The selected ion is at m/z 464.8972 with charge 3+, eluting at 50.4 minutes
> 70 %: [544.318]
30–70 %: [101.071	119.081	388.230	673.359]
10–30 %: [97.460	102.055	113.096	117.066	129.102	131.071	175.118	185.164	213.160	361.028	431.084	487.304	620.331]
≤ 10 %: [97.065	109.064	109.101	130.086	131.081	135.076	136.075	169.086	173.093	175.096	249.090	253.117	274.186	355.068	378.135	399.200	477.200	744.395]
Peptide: M[+15.9949]TEVATAEGVNVR
Reliability: very high, 99%
Modifications: oxidation on M1
Monoisotopic mass: 1391.6715 Da
Mass error: -1.2 ppm
Share of listed intensity explained: 45%
Bond coverage: 9 of 12
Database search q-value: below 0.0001
Taxon: Chlamydomonas reinhardtii
Precursor neutral mass: 1391.670 Da
Ion assignments: 175.118: y1, 274.186: y2, 388.230: y3, 544.318: y5, 673.359: y6, 744.395: y7, 249.090: b2, 378.135: b3, 477.200: b4, 173.093: internal-AT, 102.055: Imm-E

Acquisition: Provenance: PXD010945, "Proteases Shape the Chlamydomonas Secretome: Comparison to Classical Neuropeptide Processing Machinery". Origin (species): Chlamydomonas reinhardtii. Conditions of this sample: material: soluble secretome of mating gametes; extract: SDS-PAGE gel slice, tryptic digest. The protease here was trypsin. Data were collected on Orbitrap Fusion.